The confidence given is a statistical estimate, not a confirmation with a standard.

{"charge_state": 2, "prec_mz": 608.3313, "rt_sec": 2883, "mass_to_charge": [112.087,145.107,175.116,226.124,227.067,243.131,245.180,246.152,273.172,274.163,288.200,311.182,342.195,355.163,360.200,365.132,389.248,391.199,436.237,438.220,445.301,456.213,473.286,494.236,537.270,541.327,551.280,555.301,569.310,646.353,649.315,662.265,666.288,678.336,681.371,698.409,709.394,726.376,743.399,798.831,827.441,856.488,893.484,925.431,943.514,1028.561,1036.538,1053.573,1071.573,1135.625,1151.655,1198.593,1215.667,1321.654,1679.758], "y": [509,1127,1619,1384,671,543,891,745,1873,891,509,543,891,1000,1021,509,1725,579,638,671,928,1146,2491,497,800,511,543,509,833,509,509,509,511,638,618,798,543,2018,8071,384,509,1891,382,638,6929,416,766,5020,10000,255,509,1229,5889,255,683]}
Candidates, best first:
1) [+144.1021]-QSLPQETLR (secure)
Modified residues: an iTRAQ 4-plex tag on the N-terminus
Chemical formula: C49[13C]3H90N15[15N]O17
Precursor mass error: -21.4 ppm
Explained intensity: 42%
Bonds covered: 7 of 8
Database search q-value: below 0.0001
Source protein: Glycine--tRNA ligase beta subunit (glyS, B5EMS4)
Species: Acidithiobacillus ferrooxidans
Order not shown by the fragments: Q5-E6
Peak labels: 112.087: imm(R-NH3); 175.116: y1; 273.172: b1; 288.200: y2; 342.195: b2-H2O; 355.163: int PQE; 360.200: b2; 389.248: y3; 473.286: b3; 646.353: y5; 681.371: b5-NH3; 726.376: y6-NH3; 743.399: y6; 827.441: b6; 856.488: y7; 943.514: y8

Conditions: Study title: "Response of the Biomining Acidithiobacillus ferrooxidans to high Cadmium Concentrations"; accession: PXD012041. organism=Acidithiobacillus ferrooxidans ATCC 53993. The sample: strain: ATCC 53993; material: cells; itraq mix: control (114), adapted to 100 mM CdSO4 (115), 60 min shock in 75 mM CdSO4 (116). Proteolysis was carried out with trypsin. Measurements were performed with TripleTOF 5600 as the instrument.